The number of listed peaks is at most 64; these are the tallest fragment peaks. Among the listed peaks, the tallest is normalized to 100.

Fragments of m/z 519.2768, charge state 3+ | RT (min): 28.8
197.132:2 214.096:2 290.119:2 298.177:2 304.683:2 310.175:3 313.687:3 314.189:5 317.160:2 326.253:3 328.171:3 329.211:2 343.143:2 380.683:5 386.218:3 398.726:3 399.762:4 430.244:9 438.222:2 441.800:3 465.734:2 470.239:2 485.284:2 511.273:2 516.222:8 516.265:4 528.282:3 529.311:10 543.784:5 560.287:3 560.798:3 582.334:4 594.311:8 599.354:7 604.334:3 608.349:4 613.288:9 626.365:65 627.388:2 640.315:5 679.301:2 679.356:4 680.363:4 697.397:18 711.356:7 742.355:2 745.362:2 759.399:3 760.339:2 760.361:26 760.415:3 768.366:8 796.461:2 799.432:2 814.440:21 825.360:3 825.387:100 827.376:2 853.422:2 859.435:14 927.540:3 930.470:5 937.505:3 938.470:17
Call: GKGAP[+15.9949]EGFVAPVTPGR
Assignment confidence: speculative, 35%
Fragment annotation: y6 at 626.365, b8 at 760.361, y7 at 697.397, b9 at 859.435, y5 at 529.311, y4 at 430.244, b7 at 613.288, b10 at 930.470, b8^2 at 380.683, y7-NH3 at 680.363, y6-H2O at 608.349, y6^2 at 313.687, y6-H2O^2 at 304.683, b10^2 at 465.734, b8-H2O at 742.355, y8 at 796.461, internal-PVT at 298.177

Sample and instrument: The enzyme used for digestion was trypsin. Instrument | timsTOF Pro.